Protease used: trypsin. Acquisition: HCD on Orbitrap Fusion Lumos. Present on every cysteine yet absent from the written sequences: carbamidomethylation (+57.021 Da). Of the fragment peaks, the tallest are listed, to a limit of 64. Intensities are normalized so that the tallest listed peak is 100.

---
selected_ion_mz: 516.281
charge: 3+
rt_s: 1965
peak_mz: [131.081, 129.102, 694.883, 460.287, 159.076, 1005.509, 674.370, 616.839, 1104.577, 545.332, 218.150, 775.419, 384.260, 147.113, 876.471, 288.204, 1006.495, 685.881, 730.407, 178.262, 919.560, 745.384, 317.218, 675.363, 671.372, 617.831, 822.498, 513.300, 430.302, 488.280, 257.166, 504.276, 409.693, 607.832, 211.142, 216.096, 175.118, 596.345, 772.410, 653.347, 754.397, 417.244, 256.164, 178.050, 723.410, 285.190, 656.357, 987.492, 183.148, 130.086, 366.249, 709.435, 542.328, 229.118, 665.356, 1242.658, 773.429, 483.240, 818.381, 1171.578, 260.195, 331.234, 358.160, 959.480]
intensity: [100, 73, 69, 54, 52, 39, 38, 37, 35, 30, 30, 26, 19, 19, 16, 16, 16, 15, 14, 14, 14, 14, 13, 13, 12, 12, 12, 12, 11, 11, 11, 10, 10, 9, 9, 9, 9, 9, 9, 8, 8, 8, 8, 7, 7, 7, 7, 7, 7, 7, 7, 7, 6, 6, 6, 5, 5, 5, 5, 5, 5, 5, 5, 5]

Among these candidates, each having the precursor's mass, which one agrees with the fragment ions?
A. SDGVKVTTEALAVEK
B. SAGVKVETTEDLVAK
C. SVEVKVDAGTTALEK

Option B. The b and y ion matches total 2 for A, 17 for B and 2 for C.

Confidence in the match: confident
Assigned peaks: {"y1-18": 129.102, "y1-17": 130.086, "a2": 131.081, "y1": 147.113, "b2": 159.076, "b3": 216.096, "y2": 218.150, "int(VE)": 229.118, "int(GVK)": 285.190, "y3": 317.218, "int(EDL)": 358.160, "int(GVKV)": 384.260, "y4": 430.302, "b6": 542.328, "y5": 545.332, "y11-18(2+)": 607.832, "y11(2+)": 616.839, "y6-18": 656.357, "b7": 671.372, "y6": 674.370, "y13-18(2+)": 685.881, "y13(2+)": 694.883, "y14(2+)": 730.407, "y7": 775.419, "y8": 876.471, "y9-18": 987.492, "y9": 1005.509, "y10": 1104.577}